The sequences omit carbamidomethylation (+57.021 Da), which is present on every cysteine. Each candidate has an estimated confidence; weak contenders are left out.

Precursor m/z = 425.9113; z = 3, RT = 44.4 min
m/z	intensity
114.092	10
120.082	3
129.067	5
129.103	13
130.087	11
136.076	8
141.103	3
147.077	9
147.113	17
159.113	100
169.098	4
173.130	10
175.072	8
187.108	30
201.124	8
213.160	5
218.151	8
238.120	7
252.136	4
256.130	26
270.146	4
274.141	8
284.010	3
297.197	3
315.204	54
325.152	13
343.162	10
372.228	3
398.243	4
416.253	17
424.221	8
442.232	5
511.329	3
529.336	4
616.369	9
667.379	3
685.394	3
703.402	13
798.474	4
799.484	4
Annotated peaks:
- 147.113: y1+
- 218.151: y2+
- 315.204: y3+
- 416.253: y4+
- 529.336: y5+
- 616.369: y6+
- 703.402: y7+
- 187.108: b2+
- 274.141: b3+
- 129.103: y1-H2O+
- 130.087: y1-NH3+
- 201.124: y2-NH3+
- 398.243: y4-H2O+
- 511.329: y5-H2O+
- 685.394: y7-H2O+
- 798.474: y8-H2O+
- 169.098: b2-H2O+
- 256.130: b3-H2O+
- 343.162: b4-H2O+
- 442.232: b5-H2O+
- 159.113: a2+
- 147.077: SS-CO internal
- 175.072: SS internal
- 213.160: VL internal
- 252.136: TPA-H2O internal
- 270.146: TPA internal
- 799.484: y8-H2O+ isotope
Suggested sequence: SVSSVLSSLTPAK (0.99)
Modifications: none | Molecular formula: C55H98N14O20 | Calculated monoisotopic mass: 1274.7082 Da | Mass error: +3.0 ppm | Bonds covered: 9 of 12 | From protein: Metastasis-associated protein MTA1 (MTA1, Q13330) | Observed mass: 1274.712 Da | Order not fixed by the main ion series: S1-V2, S4-L6

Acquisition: This one is from Homo sapiens. Proteins were digested with trypsin. The experiment used HCD for fragmentation.